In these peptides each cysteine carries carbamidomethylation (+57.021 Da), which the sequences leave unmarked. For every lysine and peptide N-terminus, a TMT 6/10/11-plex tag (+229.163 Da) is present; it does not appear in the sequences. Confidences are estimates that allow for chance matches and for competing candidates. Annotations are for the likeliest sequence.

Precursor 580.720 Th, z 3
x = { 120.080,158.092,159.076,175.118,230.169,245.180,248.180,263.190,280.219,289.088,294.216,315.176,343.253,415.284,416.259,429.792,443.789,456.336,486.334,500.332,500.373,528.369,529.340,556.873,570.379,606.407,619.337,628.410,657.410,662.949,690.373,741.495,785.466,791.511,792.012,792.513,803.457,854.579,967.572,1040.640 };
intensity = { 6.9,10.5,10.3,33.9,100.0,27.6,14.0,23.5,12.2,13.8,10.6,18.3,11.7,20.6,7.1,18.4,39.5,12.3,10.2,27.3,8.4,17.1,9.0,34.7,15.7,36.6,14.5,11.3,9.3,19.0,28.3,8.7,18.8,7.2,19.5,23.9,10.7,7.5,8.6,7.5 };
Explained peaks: 175.118 = y1 +R, 416.259 = y4 +VAA, 529.340 = y5 +L, 628.410 = y6 +V, 741.495 = y7 +L, 854.579 = y8 +I, 1040.640 = y10 +GE, 294.216 = b1++ +K, 443.789 = b4++ +IGE, 500.332 = b5++ +I, 556.873 = b6++ +L, 606.407 = b7++ +V, 662.949 = b8++ +L, 158.092 = y1-NH3, 230.169 = intact tag
Hits: {"KIGEILVLVAAR": "99%"}
PTMs: only the fixed ones
Elemental formula: C75[13C]8H148N18[15N]2O19
Calculated mass: 1739.1439 Da
Share of listed intensity explained: 49%
From protein: Pre-mRNA-processing factor 6 (Prpf6, Q91YR7)
Protein positions: 925-936
Taxon: Mus musculus
Order taken from the database: G3-E4, V9-A11

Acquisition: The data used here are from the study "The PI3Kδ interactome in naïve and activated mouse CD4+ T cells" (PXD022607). Material from Mus musculus was analysed. Recorded for this sample: material: CD4+ T cell blasts; extract: streptavidin affinity purification; mixed: p110δ-AviTag vs control pull-down, unstimulated vs TCR-stimulated. Peptides were produced with trypsin as the protease. The fragmentation method was HCD, and the measurements were made on Q Exactive Plus.